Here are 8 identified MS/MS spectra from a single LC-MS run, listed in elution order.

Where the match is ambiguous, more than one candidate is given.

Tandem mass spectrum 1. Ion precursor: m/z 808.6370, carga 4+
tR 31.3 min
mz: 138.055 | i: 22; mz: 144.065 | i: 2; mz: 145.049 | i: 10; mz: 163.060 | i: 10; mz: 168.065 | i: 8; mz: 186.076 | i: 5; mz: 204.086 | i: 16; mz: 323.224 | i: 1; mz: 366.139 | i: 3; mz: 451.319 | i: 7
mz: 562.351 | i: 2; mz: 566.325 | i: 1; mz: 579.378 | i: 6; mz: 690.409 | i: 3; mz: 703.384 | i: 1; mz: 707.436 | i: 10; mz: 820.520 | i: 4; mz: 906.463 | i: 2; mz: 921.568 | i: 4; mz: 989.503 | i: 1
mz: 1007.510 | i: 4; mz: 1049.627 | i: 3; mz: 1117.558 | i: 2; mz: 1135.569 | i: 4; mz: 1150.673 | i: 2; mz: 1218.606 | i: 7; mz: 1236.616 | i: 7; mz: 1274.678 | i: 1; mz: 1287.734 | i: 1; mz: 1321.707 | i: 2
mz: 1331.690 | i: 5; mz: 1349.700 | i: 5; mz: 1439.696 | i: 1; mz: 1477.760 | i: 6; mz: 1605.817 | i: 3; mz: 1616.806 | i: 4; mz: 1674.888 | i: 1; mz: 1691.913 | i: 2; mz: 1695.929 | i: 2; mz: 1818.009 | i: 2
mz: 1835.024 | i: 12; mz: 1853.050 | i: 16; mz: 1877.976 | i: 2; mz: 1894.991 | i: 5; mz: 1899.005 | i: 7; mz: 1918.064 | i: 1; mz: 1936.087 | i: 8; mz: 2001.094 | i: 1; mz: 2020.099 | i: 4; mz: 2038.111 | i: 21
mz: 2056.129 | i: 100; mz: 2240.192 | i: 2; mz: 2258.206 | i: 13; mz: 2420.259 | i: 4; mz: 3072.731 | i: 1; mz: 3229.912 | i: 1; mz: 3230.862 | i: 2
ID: [TMTpro]-FN[Glycan:HexNAc2Hex6]HTQTIQQK[TMTpro]
Match probability: 0.90
Could also be: n/a
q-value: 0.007
Fragment assignments: 451.319 is y_1, 579.378 is y_2, 707.436 is y_3, 820.520 is y_4, 921.568 is y_5, 1049.627 is y_6, 1150.673 is y_7, 1287.734 is y_8, 566.325 is b_2, 703.384 is b_3, 1274.678 is b_8, 562.351 is y_2-17, 690.409 is y_3-17, 138.055 is HexNAc fragment, 144.065 is HexNAc fragment, 168.065 is HexNAc-2H2O, 186.076 is HexNAc-H2O, 204.086 is HexNAc, 366.139 is HexHexNAc, 1853.050 is Y0, 2056.129 is Y1

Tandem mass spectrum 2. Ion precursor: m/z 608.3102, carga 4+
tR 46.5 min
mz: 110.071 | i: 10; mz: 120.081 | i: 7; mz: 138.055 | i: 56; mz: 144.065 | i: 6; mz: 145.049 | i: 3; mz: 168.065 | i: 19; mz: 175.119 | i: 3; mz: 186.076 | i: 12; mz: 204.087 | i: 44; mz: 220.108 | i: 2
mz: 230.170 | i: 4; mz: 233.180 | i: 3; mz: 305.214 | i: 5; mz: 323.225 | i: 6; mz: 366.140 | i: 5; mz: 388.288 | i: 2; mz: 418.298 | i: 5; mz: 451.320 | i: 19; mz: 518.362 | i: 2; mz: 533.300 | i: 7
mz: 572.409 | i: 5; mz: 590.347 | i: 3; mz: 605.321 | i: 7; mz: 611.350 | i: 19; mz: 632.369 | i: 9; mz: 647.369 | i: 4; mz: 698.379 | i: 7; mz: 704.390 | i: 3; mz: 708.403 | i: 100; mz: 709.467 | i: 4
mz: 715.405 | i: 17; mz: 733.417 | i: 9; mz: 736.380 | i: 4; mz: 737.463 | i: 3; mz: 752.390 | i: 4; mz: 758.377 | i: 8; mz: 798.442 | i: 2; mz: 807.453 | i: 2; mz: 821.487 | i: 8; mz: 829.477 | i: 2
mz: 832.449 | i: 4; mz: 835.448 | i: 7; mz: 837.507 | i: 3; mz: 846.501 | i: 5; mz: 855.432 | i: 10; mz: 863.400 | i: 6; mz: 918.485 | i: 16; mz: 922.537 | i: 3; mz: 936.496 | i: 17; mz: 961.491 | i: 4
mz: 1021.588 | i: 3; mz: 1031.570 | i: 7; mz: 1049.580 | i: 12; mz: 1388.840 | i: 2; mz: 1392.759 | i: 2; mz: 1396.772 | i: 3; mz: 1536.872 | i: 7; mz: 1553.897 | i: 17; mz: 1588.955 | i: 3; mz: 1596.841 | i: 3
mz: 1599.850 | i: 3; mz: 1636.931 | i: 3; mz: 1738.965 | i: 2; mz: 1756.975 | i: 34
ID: [TMTpro]-GGNVTLPC[Carbamidomethyl]K[TMTpro] plus an N-glycan near 876 Da; its composition is open
Match probability: 0.90
Could also be: n/a
Fragment assignments: 451.320 is y_1, 611.350 is y_2, 708.403 is y_3, 821.487 is y_4, 922.537 is y_5, 533.300 is b_3, 632.369 is b_4, 733.417 is b_5, 846.501 is b_6, 715.405 is b_5-18, 829.477 is b_6-17, 138.055 is HexNAc fragment, 144.065 is HexNAc fragment, 168.065 is HexNAc-2H2O, 186.076 is HexNAc-H2O, 204.087 is HexNAc, 366.140 is HexHexNAc, 1553.897 is Y0, 1756.975 is Y1, 305.214 is whole tag

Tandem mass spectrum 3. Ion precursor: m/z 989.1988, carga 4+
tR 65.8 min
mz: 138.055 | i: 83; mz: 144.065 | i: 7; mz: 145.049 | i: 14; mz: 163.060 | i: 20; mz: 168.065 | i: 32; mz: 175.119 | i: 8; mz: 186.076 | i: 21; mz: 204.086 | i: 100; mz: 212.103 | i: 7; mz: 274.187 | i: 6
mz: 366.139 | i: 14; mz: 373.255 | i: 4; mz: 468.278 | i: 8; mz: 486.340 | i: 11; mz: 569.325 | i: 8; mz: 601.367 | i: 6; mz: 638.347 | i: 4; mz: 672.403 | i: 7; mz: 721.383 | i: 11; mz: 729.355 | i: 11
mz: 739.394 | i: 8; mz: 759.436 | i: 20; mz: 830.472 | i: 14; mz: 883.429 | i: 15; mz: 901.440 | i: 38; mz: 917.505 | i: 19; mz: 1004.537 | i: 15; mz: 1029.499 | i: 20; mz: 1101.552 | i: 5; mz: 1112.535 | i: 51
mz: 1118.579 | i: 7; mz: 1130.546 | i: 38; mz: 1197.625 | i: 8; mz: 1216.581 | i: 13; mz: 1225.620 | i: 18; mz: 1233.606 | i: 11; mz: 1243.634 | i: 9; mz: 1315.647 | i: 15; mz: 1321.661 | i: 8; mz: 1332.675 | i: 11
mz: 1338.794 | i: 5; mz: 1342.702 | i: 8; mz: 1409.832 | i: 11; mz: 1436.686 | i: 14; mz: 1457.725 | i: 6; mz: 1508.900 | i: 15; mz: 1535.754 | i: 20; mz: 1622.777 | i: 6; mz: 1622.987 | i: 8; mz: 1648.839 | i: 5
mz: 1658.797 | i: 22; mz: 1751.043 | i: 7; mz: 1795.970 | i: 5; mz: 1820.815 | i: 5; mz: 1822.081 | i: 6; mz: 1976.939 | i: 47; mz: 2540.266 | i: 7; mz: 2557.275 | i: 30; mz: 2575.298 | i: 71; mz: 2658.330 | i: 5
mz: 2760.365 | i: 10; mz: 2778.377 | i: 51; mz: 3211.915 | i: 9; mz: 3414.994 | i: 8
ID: [TMTpro]-YTC[Carbamidomethyl]TAQTIVDN[Glycan:HexNAc2Hex6]SSASADLVVR
Match probability: 0.90
Could also be: n/a
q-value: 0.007
Fragment assignments: 175.119 is y_1, 274.187 is y_2, 373.255 is y_3, 486.340 is y_4, 601.367 is y_5, 672.403 is y_6, 759.436 is y_7, 830.472 is y_8, 917.505 is y_9, 1004.537 is y_10, 1118.579 is y_11, 1233.606 is y_12, 1332.675 is y_13, 468.278 is b_1, 569.325 is b_2, 729.355 is b_3, 901.440 is b_5, 1029.499 is b_6, 1130.546 is b_7, 1243.634 is b_8, 1342.702 is b_9, 1457.725 is b_10, 1658.797 is b_12, 1101.552 is y_11-17, 1216.581 is y_12-17, 1315.647 is y_13-17, 883.429 is b_5-18, 1112.535 is b_7-18, 1225.620 is b_8-18, 138.055 is HexNAc fragment, 144.065 is HexNAc fragment, 168.065 is HexNAc-2H2O, 186.076 is HexNAc-H2O, 204.086 is HexNAc, 366.139 is HexHexNAc, 2575.298 is Y0, 2778.377 is Y1

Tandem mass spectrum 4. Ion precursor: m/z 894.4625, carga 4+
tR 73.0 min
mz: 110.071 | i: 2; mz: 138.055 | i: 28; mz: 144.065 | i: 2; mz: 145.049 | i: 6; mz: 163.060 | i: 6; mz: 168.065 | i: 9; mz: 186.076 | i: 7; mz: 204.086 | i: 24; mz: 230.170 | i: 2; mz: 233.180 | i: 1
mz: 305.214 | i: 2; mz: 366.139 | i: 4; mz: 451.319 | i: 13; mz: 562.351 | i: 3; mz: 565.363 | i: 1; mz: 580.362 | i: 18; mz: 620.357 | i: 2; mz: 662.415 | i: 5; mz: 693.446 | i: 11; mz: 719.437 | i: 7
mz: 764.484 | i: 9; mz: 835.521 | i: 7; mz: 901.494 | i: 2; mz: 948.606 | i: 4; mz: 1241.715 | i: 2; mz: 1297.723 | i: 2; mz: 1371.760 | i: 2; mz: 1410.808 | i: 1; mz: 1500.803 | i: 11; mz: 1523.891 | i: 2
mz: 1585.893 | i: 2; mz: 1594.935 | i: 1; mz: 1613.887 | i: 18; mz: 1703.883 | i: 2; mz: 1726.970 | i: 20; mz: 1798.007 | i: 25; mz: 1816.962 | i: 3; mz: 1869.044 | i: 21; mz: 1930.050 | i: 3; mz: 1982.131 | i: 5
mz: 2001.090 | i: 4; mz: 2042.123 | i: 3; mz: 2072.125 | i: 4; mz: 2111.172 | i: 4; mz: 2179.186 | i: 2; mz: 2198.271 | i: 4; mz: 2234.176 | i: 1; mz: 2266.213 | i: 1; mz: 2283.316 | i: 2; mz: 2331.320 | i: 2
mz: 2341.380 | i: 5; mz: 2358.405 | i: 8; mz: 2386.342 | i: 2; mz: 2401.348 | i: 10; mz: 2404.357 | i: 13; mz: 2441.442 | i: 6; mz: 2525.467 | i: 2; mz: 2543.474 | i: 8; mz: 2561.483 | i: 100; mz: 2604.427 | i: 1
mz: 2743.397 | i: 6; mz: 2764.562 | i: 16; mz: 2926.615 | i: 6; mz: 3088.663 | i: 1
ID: [TMTpro]-N[Glycan:HexNAc2Hex5]STK[TMTpro]EEILAALEK[TMTpro]
Match probability: 0.90
Could also be: n/a
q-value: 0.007
Fragment assignments: 451.319 is y_1, 580.362 is y_2, 693.446 is y_3, 764.484 is y_4, 835.521 is y_5, 948.606 is y_6, 1297.723 is b_6, 1410.808 is b_7, 1523.891 is b_8, 1594.935 is b_9, 562.351 is y_2-18, 138.055 is HexNAc fragment, 144.065 is HexNAc fragment, 168.065 is HexNAc-2H2O, 186.076 is HexNAc-H2O, 204.086 is HexNAc, 366.139 is HexHexNAc, 2358.405 is Y0, 2561.483 is Y1, 2764.562 is Y2, 2926.615 is Y3, 3088.663 is Y4, 305.214 is whole tag

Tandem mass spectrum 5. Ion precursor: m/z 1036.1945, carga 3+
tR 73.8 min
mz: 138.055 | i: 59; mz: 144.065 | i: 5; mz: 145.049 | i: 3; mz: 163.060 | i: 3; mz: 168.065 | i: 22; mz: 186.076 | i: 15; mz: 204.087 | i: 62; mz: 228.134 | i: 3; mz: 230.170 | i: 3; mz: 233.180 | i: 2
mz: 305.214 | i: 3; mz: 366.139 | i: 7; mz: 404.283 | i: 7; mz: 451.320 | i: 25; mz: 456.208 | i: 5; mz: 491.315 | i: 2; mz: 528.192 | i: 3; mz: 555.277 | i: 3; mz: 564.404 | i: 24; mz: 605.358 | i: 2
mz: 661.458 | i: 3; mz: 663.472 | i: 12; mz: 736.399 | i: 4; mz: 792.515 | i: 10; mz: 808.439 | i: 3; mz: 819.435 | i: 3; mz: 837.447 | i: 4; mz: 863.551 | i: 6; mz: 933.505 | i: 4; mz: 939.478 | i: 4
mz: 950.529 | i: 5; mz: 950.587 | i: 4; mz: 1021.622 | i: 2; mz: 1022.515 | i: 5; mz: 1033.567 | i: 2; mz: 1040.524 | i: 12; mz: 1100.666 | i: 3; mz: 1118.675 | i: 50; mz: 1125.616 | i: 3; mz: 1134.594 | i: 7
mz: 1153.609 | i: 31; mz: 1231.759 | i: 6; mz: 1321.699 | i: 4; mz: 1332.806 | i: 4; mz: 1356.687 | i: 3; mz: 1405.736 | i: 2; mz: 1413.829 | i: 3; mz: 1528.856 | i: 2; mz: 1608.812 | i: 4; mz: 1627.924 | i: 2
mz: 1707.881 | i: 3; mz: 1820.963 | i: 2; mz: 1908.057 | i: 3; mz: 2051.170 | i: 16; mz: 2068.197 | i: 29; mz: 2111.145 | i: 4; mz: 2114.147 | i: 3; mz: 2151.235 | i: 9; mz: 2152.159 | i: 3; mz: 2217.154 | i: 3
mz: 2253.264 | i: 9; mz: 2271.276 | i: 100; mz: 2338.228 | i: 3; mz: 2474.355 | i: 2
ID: [TMTpro]-VSN[Glycan:HexNAc2Hex3Fuc1]MTLPASAEVLK[TMTpro]
Match probability: 0.90
Could also be: n/a
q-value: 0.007
Fragment assignments: 451.320 is y_1, 564.404 is y_2, 663.472 is y_3, 792.515 is y_4, 863.551 is y_5, 950.587 is y_6, 1021.622 is y_7, 1118.675 is y_8, 1231.759 is y_9, 1332.806 is y_10, 404.283 is b_1, 491.315 is b_2, 605.358 is b_3, 736.399 is b_4, 837.447 is b_5, 950.529 is b_6, 1405.736 is b_11, 1100.666 is y_8-18, 819.435 is b_5-18, 933.505 is b_6-17, 138.055 is HexNAc fragment, 144.065 is HexNAc fragment, 168.065 is HexNAc-2H2O, 186.076 is HexNAc-H2O, 204.087 is HexNAc, 366.139 is HexHexNAc, 528.192 is Hex2HexNAc, 2068.197 is Y0, 2271.276 is Y1, 2474.355 is Y2, 456.208 is PASAE internal, 555.277 is PASAEV internal, 305.214 is whole tag

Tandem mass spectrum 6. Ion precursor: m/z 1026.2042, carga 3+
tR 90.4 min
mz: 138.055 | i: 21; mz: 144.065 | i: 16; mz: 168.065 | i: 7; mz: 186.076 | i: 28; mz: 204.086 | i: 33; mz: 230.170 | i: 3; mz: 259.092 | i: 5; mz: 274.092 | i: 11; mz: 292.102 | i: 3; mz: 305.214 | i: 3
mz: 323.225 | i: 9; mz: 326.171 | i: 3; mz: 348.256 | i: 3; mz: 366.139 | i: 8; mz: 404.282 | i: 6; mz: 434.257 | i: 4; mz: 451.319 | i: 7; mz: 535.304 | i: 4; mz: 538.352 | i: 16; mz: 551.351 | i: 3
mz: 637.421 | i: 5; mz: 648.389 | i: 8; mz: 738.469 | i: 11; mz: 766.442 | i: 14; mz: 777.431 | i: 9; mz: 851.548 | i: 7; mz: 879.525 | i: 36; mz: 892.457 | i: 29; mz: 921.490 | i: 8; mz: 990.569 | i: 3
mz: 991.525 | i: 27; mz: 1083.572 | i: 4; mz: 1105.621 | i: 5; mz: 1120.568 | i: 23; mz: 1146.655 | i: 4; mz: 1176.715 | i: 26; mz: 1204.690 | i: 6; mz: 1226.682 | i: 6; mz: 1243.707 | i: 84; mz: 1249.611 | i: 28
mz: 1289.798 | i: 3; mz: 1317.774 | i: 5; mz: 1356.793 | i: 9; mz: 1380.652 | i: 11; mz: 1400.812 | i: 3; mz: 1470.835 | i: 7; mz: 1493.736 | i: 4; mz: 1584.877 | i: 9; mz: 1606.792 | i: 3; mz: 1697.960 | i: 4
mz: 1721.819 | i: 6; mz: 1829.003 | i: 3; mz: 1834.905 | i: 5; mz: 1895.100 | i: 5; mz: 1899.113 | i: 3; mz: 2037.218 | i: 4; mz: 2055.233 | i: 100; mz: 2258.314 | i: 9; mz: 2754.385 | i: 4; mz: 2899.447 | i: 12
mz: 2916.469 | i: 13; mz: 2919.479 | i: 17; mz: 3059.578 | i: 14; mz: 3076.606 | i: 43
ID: [TMTpro]-VFSQIPEVITVSK[TMTpro] with O-linked sugar of composition HexNAc2Hex2NeuAc1 (+1021.360 Da) (unlocalised)
Match probability: 0.90
Could also be: n/a
Fragment assignments: 451.319 is y_1, 538.352 is y_2, 637.421 is y_3, 738.469 is y_4, 851.548 is y_5, 1176.715 is y_8, 1289.798 is y_9, 404.282 is b_1, 551.351 is b_2, 766.442 is b_4, 879.525 is b_5, 1105.621 is b_7, 1204.690 is b_8, 1317.774 is b_9, 1400.812 is b_10-18, 138.055 is HexNAc fragment, 144.065 is HexNAc fragment, 168.065 is HexNAc-2H2O, 186.076 is HexNAc-H2O, 204.086 is HexNAc, 274.092 is NeuAc-H2O, 292.102 is NeuAc, 366.139 is HexHexNAc, 2055.233 is Y0, 2258.314 is Y1, 3076.606 is precursor, 326.171 is PEV internal, 305.214 is whole tag

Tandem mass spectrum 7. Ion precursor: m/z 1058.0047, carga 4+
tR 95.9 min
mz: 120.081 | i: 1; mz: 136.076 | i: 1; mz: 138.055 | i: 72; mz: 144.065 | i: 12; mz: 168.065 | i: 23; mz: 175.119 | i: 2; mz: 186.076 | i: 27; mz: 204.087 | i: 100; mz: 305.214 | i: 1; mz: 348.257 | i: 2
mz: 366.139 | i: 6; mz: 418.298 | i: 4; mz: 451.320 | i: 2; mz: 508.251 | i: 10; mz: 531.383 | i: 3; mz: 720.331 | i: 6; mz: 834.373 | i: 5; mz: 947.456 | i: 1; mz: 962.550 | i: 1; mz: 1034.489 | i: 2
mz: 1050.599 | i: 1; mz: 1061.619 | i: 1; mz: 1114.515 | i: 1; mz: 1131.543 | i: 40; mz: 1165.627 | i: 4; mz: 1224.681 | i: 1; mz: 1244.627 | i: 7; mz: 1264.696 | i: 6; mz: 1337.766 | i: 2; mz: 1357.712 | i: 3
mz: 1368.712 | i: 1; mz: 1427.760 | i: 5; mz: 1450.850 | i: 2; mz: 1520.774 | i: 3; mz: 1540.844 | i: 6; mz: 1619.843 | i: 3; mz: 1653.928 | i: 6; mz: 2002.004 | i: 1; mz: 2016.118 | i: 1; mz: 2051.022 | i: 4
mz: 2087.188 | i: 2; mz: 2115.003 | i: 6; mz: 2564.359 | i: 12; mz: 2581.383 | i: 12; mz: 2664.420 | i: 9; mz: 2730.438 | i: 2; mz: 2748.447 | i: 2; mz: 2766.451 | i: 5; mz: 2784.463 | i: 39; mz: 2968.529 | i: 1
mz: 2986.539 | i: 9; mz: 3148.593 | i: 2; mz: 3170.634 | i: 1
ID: [TMTpro]-LLNTTDVYLLPSLNPDGFER plus an N-glycan near 1648 Da; its composition is open
Match probability: 0.90
Could also be: n/a
Fragment assignments: 175.119 is y_1, 508.251 is y_4, 720.331 is y_6, 834.373 is y_7, 947.456 is y_8, 1034.489 is y_9, 1131.543 is y_10, 1244.627 is y_11, 1357.712 is y_12, 1520.774 is y_13, 1619.843 is y_14, 2051.022 is y_18, 418.298 is b_1, 531.383 is b_2, 962.550 is b_6, 1061.619 is b_7, 1224.681 is b_8, 1337.766 is b_9, 1450.850 is b_10, 1114.515 is y_10-17, 138.055 is HexNAc fragment, 144.065 is HexNAc fragment, 168.065 is HexNAc-2H2O, 186.076 is HexNAc-H2O, 204.087 is HexNAc, 366.139 is HexHexNAc, 2581.383 is Y0, 2784.463 is Y1, 2115.003 is precursor^2, 120.081 is imm. F, 136.076 is imm. Y, 305.214 is whole tag

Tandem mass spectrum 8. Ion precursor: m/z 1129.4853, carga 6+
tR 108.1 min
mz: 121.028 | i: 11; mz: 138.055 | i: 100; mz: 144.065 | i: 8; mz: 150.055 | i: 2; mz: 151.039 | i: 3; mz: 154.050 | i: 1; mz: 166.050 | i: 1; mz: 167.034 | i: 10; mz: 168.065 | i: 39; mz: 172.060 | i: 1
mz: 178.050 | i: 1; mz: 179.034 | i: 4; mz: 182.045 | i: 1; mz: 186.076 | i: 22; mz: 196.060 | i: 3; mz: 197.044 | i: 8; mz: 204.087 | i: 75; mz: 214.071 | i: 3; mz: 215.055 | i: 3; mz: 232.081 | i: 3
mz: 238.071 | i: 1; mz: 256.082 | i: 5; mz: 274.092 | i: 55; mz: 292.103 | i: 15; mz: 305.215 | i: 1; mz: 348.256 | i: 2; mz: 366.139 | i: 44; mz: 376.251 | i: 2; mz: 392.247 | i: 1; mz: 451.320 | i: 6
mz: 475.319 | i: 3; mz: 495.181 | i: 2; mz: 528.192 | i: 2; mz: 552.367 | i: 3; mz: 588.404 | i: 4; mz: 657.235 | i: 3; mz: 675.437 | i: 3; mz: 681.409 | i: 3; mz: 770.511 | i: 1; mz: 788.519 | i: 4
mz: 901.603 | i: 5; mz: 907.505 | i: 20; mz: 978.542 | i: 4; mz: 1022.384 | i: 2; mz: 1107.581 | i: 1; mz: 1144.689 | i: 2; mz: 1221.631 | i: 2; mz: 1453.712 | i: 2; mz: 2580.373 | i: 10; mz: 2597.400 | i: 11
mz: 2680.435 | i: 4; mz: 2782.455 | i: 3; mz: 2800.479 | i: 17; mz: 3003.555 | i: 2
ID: [TMTpro]-AVISLLNETMNEAPEETK[TMTpro], glycosylated (about 4174 Da of glycan, composition uncertain)
Match probability: 0.90
Could also be: n/a
Fragment assignments: 451.320 is y_1, 552.367 is y_2, 681.409 is y_3, 907.505 is y_5, 978.542 is y_6, 1107.581 is y_7, 1221.631 is y_8, 1453.712 is y_10, 376.251 is b_1, 475.319 is b_2, 588.404 is b_3, 675.437 is b_4, 788.519 is b_5, 901.603 is b_6, 1144.689 is b_8, 770.511 is b_5-18, 348.256 is a_1, 138.055 is HexNAc fragment, 144.065 is HexNAc fragment, 168.065 is HexNAc-2H2O, 186.076 is HexNAc-H2O, 204.087 is HexNAc, 274.092 is NeuAc-H2O, 292.103 is NeuAc, 366.139 is HexHexNAc, 528.192 is Hex2HexNAc, 657.235 is HexHexNAcNeuAc, 2597.400 is Y0, 2800.479 is Y1, 3003.555 is Y2, 305.215 is whole tag

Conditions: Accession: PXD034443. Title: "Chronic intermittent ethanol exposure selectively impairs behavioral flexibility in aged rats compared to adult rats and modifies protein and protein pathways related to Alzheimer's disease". Sample source (organism): Rattus norvegicus. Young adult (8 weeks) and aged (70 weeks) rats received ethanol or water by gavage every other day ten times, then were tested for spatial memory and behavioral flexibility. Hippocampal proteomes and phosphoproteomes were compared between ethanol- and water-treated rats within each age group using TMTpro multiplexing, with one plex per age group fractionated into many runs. Conditions of this sample: material: hippocampus; time: aged (70 weeks old at start); tmt mix: ethanol gavage and water gavage rats; fraction: 17. Cleavage enzyme: trypsin. The spectra were recorded on Q Exactive HF.